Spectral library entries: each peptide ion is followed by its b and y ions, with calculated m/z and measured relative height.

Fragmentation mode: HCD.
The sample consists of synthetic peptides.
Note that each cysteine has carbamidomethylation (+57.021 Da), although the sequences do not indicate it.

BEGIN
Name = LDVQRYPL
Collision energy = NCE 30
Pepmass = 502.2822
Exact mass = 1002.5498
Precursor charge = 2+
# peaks
picco 132.102 int. 669 y1
picco 229.118 int. 400 b2
picco 229.155 int. 999 y2
picco 328.187 int. 50 b3
picco 388.227 int. 140 y6^2
picco 548.319 int. 290 y4
picco 612.346 int. 240 b5
picco 676.378 int. 450 y5
picco 775.446 int. 729 y6
picco 872.462 int. 70 b7
picco 890.473 int. 470 y7
END

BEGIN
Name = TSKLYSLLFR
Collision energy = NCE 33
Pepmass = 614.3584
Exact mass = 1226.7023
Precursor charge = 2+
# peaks
picco 175.119 int. 200 y1
picco 189.087 int. 50 b2
picco 317.182 int. 90 b3
picco 322.187 int. 40 y2
picco 430.266 int. 220 b4
picco 435.271 int. 70 y3
picco 520.319 int. 270 y8^2
picco 548.355 int. 60 y4
picco 563.835 int. 70 y9^2
picco 593.329 int. 30 b5
picco 635.388 int. 340 y5
picco 798.451 int. 999 y6
picco 911.535 int. 759 y7
picco 1039.630 int. 110 y8
END

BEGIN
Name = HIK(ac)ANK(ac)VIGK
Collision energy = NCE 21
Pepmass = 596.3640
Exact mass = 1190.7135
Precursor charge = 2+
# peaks
picco 147.113 int. 50 y1
picco 204.134 int. 380 y2
picco 251.150 int. 629 b2
picco 317.218 int. 280 y3
picco 388.724 int. 80 b6^2
picco 421.256 int. 60 b3
picco 438.259 int. 180 b7^2
picco 494.801 int. 50 b8^2
picco 527.835 int. 340 y9^2
picco 771.472 int. 190 y7
picco 776.441 int. 90 b6
picco 875.510 int. 380 b7
picco 941.578 int. 999 y8
picco 988.594 int. 330 b8
picco 1054.662 int. 90 y9
END

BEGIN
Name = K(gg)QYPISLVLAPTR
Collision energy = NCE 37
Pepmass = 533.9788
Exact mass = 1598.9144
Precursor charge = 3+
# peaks
picco 175.119 int. 160 y1
picco 187.113 int. 50 y3^2
picco 276.167 int. 20 y2
picco 316.164 int. 40 b4^2
picco 371.204 int. 70 b2
picco 373.219 int. 380 y3
picco 416.222 int. 30 b6^2
picco 444.257 int. 599 y4
picco 472.764 int. 10 b7^2
picco 534.267 int. 320 b3
picco 557.341 int. 999 y5
picco 631.320 int. 60 b4
picco 656.409 int. 330 y6
picco 744.404 int. 70 b5
picco 769.493 int. 60 y7
picco 831.436 int. 170 b6
picco 856.525 int. 130 y8
picco 944.520 int. 160 b7
picco 1043.588 int. 40 b8
END

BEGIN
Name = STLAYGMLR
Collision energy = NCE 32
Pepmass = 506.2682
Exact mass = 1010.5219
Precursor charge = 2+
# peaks
picco 175.119 int. 140 y1
picco 189.087 int. 310 b2
picco 288.203 int. 40 y2
picco 302.171 int. 160 b3
picco 320.168 int. 40 y5^2
picco 373.208 int. 100 b4
picco 412.228 int. 10 y7^2
picco 419.243 int. 50 y3
picco 476.265 int. 539 y4
picco 639.328 int. 979 y5
picco 710.365 int. 999 y6
picco 823.449 int. 470 y7
END

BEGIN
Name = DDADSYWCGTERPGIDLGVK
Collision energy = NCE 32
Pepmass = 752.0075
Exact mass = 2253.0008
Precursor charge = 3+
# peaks
picco 147.113 int. 519 y1
picco 231.061 int. 889 b2
picco 246.181 int. 100 y2
picco 302.098 int. 170 b3
picco 303.203 int. 150 y3
picco 416.287 int. 539 y4
picco 417.125 int. 170 b4
picco 621.346 int. 230 y12^2
picco 701.361 int. 569 y13^2
picco 794.401 int. 999 y14^2
picco 798.472 int. 140 y8
picco 875.933 int. 380 y15^2
picco 919.449 int. 490 y16^2
picco 976.962 int. 420 y17^2
picco 1012.481 int. 160 y18^2
picco 1241.685 int. 100 y12
picco 1401.715 int. 80 y13
END

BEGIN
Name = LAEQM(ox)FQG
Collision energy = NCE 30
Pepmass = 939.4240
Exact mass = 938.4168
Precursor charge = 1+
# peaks
picco 185.128 int. 599 b2
picco 204.098 int. 559 y2
picco 314.171 int. 420 b3
picco 351.166 int. 460 y3
picco 442.230 int. 999 b4
picco 498.202 int. 619 y4
picco 589.265 int. 869 b5
picco 736.333 int. 539 b6
picco 864.392 int. 310 b7
END

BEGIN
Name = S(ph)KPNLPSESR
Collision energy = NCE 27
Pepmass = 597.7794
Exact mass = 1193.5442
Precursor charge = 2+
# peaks
picco 175.119 int. 10 y1
picco 262.151 int. 150 y2
picco 296.101 int. 20 b2
picco 450.233 int. 569 y8^2
picco 478.226 int. 10 y4
picco 514.280 int. 60 y9^2
picco 575.278 int. 430 y5
picco 620.280 int. 10 b5
picco 688.362 int. 90 y6
picco 802.405 int. 270 y7
picco 899.458 int. 999 y8
picco 933.408 int. 20 b8
END